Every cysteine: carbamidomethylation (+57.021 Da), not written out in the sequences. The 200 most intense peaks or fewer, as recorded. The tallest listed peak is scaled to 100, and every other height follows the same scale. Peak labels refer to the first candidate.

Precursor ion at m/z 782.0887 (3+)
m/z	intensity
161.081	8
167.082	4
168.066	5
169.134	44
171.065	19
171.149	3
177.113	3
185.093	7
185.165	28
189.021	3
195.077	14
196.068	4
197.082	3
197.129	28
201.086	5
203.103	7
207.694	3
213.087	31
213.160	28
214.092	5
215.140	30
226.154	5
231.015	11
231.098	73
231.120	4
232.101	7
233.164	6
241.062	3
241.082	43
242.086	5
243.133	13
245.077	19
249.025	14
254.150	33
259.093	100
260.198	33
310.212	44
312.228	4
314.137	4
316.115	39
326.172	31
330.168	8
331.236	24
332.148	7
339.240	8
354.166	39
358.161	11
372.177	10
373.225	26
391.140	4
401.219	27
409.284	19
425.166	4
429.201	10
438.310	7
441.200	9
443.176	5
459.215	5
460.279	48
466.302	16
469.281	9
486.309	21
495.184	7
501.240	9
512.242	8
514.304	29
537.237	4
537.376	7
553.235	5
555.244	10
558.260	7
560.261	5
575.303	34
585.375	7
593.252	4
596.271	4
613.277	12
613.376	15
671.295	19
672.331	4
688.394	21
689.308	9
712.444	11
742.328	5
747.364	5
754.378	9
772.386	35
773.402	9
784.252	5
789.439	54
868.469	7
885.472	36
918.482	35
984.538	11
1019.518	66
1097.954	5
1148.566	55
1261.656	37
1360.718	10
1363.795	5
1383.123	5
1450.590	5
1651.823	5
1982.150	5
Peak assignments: 169.134 is internal-PV-CO, 185.165 is internal-VL-CO, 197.129 is internal-PV, 201.086 is internal-EA, 213.160 is internal-VL, 215.140 is internal-TL, 231.098 is a2, 232.101 is a2 iso1, 241.082 is b2-H2O, 242.086 is b2-H2O iso1, 243.133 is internal-EI, 245.077 is internal-DE, 254.150 is internal-GPV, 259.093 is b2, 260.198 is y2, 310.212 is internal-PVL, 312.228 is internal-VLV, 314.137 is internal-TET-H2O, 316.115 is internal-DEA, 330.168 is internal-TLD, 331.236 is y3, 332.148 is internal-TET, 354.166 is b3-H2O, 358.161 is internal-LDE, 372.177 is b3, 401.219 is internal-FGPV, 409.284 is internal-PVLV, 429.201 is internal-LDEA, 460.279 is y4, 501.240 is b4-H2O, 558.260 is b5-H2O, 575.303 is y5, 688.394 is y6, 754.378 is b7-H2O, 772.386 is b7, 789.439 is y7, 885.472 is b8, 918.482 is y8, 984.538 is b9, 1019.518 is y9, 1148.566 is y10, 1261.656 is y11, 1360.718 is y12
Possible sequences:
1. EEIFGPVLVVLETETLDEAIK, probability 99%
Calculated monoisotopic mass: 2343.2461 Da
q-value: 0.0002
Protein match: Methylmalonate-semialdehyde/malonate-semialdehyde dehydrogenase [acylating], mitochondrial (Aldh6a1, Q9EQ20)
Residues: 416-436
Organism: Mus musculus
Measured neutral mass: 2343.244 Da
Residues the ladder does not order: F4-V7, I20-K21

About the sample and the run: Taxonomy: Mus musculus. Protease for the digest: trypsin. Instrument used: Q Exactive. Charge deconvolution was applied to those fragments whose charge was readable.